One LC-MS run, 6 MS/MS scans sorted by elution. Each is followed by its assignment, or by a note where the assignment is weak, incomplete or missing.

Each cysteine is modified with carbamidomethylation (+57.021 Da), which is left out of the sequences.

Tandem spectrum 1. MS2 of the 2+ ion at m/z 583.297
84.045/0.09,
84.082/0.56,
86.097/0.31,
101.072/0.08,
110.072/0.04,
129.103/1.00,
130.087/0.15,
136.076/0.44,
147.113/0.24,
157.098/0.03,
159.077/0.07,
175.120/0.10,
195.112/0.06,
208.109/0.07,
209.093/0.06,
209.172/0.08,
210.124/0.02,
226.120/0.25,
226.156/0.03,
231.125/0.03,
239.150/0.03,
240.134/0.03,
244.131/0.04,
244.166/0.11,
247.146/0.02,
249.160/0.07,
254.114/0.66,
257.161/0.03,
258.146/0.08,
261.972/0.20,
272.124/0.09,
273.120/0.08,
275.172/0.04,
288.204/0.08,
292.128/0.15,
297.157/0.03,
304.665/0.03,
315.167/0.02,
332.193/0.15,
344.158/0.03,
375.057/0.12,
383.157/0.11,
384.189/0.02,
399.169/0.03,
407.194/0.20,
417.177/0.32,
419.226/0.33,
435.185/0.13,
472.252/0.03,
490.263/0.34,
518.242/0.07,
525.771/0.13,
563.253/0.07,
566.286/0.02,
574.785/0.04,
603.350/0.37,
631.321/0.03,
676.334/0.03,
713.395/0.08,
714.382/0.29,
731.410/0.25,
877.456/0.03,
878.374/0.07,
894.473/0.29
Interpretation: [Formyl]-DKYQLASGQK
Probability: 85%
Mods: formylation on the N-terminus
Matched intensity: 78%
Cleavages seen: 8 of 9
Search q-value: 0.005
Peak assignments: {"84.045": "immonium Q-NH3", "84.082": "immonium K-NH3", "86.097": "immonium L/I", "101.072": "immonium Q", "129.103": "y1-H2O", "130.087": "y1-NH3", "136.076": "immonium Y", "147.113": "y1", "159.077": "internal AS", "244.131": "a2", "254.114": "b2-H2O", "257.161": "y2-H2O", "258.146": "y2-NH3", "272.124": "b2", "273.120": "internal SGQ", "275.172": "y2", "292.128": "internal YQ", "315.167": "y3-NH3", "332.193": "y3", "344.158": "internal ASGQ", "407.194": "a3", "417.177": "b3-H2O", "419.226": "y4", "435.185": "b3", "472.252": "y5-H2O", "490.263": "y5", "563.253": "b4", "574.785": "precursor-NH3++", "603.350": "y6", "676.334": "b5", "713.395": "y7-H2O", "714.382": "y7-NH3", "731.410": "y7", "877.456": "y8-NH3", "894.473": "y8"}

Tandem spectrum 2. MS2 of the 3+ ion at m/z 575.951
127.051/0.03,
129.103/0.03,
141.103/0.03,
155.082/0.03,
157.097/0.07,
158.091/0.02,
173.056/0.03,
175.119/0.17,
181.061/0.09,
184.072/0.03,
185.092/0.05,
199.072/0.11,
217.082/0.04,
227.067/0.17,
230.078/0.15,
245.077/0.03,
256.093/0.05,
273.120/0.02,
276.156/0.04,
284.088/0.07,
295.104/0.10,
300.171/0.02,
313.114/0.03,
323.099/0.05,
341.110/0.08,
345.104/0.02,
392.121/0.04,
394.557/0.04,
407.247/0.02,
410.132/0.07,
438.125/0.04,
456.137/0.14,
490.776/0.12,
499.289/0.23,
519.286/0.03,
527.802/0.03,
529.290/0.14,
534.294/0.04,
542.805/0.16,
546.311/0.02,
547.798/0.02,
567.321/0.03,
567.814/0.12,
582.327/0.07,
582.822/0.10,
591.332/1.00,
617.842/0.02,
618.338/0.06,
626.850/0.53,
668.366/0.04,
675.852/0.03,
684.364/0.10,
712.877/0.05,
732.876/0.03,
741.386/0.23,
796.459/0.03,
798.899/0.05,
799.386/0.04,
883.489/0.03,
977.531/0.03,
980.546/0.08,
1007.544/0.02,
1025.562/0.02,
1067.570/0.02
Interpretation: EDGGDAPSPSKRPWAR
Probability: 99%
Mods: none
Matched intensity: 78%
Cleavages seen: 11 of 15
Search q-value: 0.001
Termini: one end was not made by the enzyme
Peak assignments: {"157.097": "internal PS-CO", "158.091": "y1-NH3", "173.056": "internal DG", "175.119": "y1", "185.092": "internal PS", "217.082": "a2", "227.067": "b2-H2O", "230.078": "internal DGG", "245.077": "b2", "284.088": "b3-H2O", "341.110": "b4-H2O", "345.104": "internal DGGD", "407.247": "y6++", "456.137": "b5-H2O", "490.776": "y8-NH3++", "499.289": "y8++", "529.290": "y4", "534.294": "y9-NH3++", "542.805": "y9++", "582.327": "y10-H2O++", "582.822": "y10-NH3++", "591.332": "y10++", "617.842": "y11-H2O++", "618.338": "y11-NH3++", "626.850": "y11++", "668.366": "y5-NH3", "675.852": "y12-NH3++", "684.364": "y12++", "712.877": "y13++", "732.876": "y14-NH3++", "741.386": "y14++", "796.459": "y6-NH3", "798.899": "y15++", "883.489": "y7-NH3", "980.546": "y8-NH3", "1067.570": "y9-NH3"}

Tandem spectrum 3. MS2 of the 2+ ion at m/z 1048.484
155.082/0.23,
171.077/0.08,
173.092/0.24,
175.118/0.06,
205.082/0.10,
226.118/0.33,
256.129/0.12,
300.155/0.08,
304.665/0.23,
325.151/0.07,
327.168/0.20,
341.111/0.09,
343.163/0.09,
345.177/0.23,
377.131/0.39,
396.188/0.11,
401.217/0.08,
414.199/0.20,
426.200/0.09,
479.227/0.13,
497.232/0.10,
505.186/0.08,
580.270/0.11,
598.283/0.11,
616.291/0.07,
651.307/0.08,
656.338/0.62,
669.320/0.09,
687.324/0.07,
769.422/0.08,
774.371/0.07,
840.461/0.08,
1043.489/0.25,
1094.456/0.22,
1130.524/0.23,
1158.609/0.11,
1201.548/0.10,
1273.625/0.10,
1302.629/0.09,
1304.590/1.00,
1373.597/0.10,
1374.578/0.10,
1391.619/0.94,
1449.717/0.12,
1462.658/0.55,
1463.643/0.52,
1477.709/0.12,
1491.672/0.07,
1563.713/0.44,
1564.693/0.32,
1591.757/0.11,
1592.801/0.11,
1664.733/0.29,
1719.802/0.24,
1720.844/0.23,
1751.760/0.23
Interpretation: ATATSTTASPLRDGFGGQDGGE
Probability: 99%
Mods: none
Matched intensity: 61%
Cleavages seen: 14 of 21
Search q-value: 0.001
Termini: one end was not made by the enzyme
Peak assignments: {"155.082": "b2-H2O", "173.092": "b2", "205.082": "y2", "226.118": "b3-H2O", "256.129": "internal ASP", "327.168": "b4-H2O", "345.177": "b4", "377.131": "y4", "414.199": "b5-H2O", "505.186": "y5", "616.291": "b7-H2O", "687.324": "b8-H2O", "774.371": "b9-H2O", "1094.456": "y11", "1158.609": "b12", "1273.625": "b13", "1304.590": "y13", "1373.597": "y14-H2O", "1374.578": "y14-NH3", "1391.619": "y14", "1462.658": "y15", "1477.709": "b15", "1563.713": "y16", "1591.757": "b17", "1664.733": "y17", "1719.802": "b18", "1751.760": "y18"}

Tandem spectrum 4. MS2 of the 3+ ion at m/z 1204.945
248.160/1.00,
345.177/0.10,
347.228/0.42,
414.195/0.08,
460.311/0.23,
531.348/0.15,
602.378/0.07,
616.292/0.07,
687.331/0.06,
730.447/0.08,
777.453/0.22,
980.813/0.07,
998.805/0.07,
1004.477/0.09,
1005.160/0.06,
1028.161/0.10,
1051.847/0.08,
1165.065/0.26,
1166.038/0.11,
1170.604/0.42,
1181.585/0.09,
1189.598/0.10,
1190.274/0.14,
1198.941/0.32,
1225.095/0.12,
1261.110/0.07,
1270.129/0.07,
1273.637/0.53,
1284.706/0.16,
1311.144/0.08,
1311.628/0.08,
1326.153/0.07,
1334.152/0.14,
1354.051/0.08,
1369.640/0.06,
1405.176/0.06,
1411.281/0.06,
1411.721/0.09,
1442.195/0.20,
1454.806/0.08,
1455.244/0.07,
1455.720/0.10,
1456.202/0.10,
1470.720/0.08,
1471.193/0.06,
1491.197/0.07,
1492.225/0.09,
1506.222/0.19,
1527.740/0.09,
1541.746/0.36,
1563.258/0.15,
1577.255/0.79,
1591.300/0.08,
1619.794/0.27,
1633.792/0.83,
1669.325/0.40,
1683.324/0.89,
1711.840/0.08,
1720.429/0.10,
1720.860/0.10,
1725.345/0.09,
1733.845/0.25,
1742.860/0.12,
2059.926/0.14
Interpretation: ATATSTTASPLRDGFGGQD[Dehydrated]GGELRPLQSEGAAALVTK
Probability: 25%
Other candidates: ATATSTTASPLRDGFGGQDGGE[Dehydrated]LRPLQSEGAAALVTK, 10%
Peak assignments, assuming the first: {"248.160": "y2", "345.177": "b4", "347.228": "y3", "414.195": "b5-H2O", "460.311": "y4", "531.348": "y5", "602.378": "y6", "616.292": "b7-H2O", "687.331": "b8-H2O", "730.447": "y8", "777.453": "y15++", "1165.065": "b24++", "1170.604": "y24++", "1198.941": "precursor-H2O+++", "1261.110": "b26-H2O++", "1270.129": "b26++", "1273.637": "b13", "1284.706": "y13", "1334.152": "b27++", "1442.195": "b29++", "1470.720": "b30++", "1506.222": "b31++", "1541.746": "b32++", "1577.255": "b33++", "1591.300": "y32++", "1633.792": "b34++", "1683.324": "b35++", "1711.840": "y35-H2O++", "1720.860": "y35++", "1725.345": "b36-NH3++", "1733.845": "b36++", "2059.926": "b22"}

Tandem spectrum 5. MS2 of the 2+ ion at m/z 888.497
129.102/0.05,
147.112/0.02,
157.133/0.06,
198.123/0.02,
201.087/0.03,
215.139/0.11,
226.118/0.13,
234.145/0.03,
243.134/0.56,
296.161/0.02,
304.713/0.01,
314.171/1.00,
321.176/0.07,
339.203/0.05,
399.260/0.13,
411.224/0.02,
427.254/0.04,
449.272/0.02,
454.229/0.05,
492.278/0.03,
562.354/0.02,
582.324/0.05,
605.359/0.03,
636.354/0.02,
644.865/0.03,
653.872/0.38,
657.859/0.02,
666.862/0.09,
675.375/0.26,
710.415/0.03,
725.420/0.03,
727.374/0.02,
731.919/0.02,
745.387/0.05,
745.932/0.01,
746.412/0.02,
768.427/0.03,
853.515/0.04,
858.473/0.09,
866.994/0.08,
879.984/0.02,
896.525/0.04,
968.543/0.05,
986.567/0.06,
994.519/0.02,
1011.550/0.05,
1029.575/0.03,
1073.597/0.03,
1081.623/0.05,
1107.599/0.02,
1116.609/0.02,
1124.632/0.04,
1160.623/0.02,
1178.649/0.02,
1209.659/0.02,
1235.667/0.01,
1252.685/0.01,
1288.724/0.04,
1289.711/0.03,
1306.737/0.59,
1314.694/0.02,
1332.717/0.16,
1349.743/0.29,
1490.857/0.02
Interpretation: IEAIPQIDK[Carbamyl]YLKSSK
Probability: 65%
Other candidates: IEAIPQIDKYLK[Carbamyl]SSK, 20%
Peak assignments, assuming the first: {"129.102": "y1-H2O", "147.112": "y1", "198.123": "internal PQ-CO", "201.087": "internal EA", "215.139": "a2", "226.118": "internal PQ", "234.145": "y2", "243.134": "b2", "296.161": "b3-H2O", "314.171": "b3", "321.176": "y3", "339.203": "internal IPQ", "399.260": "a4", "411.224": "internal EAIP", "427.254": "b4", "449.272": "y4", "454.229": "internal PQID", "562.354": "y5", "666.862": "y11-NH3++", "675.375": "y11++", "725.420": "y6", "731.919": "y12++", "879.984": "precursor-NH3++", "896.525": "y7", "994.519": "y8-NH3", "1011.550": "y8", "1107.599": "y9-NH3", "1124.632": "y9", "1235.667": "y10-NH3", "1252.685": "y10", "1332.717": "y11-NH3", "1349.743": "y11"}

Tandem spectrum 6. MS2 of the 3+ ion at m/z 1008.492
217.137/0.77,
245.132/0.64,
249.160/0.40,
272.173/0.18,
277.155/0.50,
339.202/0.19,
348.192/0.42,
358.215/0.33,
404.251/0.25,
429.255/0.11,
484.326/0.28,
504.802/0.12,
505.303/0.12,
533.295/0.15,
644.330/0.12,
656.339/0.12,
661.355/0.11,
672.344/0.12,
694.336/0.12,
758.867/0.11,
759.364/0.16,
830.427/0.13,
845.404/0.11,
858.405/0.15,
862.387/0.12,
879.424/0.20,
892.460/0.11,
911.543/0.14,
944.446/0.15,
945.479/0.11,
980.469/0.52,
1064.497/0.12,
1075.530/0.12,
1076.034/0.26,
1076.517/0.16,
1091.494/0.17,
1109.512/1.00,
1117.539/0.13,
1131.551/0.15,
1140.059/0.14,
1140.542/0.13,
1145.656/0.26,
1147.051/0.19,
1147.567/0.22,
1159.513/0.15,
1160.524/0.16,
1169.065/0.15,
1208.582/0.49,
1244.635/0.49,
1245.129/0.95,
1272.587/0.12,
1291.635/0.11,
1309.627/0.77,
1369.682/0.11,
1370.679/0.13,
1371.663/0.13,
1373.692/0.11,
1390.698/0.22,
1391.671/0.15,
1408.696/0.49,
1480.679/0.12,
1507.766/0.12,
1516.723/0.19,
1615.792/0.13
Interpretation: MLLADQGQSWKEEVVTVETW[Dioxidation]QEGSLK
Probability: 90%
Mods: dioxidation on W20
Matched intensity: 53%
Cleavages seen: 16 of 25
Peak assignments: {"217.137": "a2", "245.132": "b2", "358.215": "b3", "404.251": "y4", "429.255": "b4", "533.295": "y5", "644.330": "y6-NH3", "661.355": "y6", "672.344": "b6", "694.336": "b12++", "758.867": "b13++", "759.364": "b13++ iso1", "862.387": "y7-NH3", "879.424": "y7", "944.446": "b9", "980.469": "y8", "1075.530": "y18-NH3++", "1076.034": "y18-NH3++ iso1", "1091.494": "y9-H2O", "1109.512": "y9", "1208.582": "y10", "1291.635": "y11-H2O", "1309.627": "y11", "1390.698": "y12-H2O", "1391.671": "y12-NH3", "1408.696": "y12", "1507.766": "y13", "1516.723": "b13", "1615.792": "b14"}

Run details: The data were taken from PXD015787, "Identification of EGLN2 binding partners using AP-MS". The biological source of the sample is Homo sapiens. The study seeks substrates of the prolyl hydroxylase EglN2 in triple negative breast cancer by trapping enzyme-substrate complexes with DMOG (plus hypoxia) treatment. GST-control or GST-EglN2 pull-downs from HIF-1α-depleted breast cancer cells, under normoxia or hypoxia + DMOG, were analysed by LC-MS/MS to find binding partners. Experimental condition: material: cell lysate GST pull-down; extract: GST affinity purification, tryptic peptides. The proteins were cleaved with trypsin. Instrument = Q Exactive; fragmentation = HCD.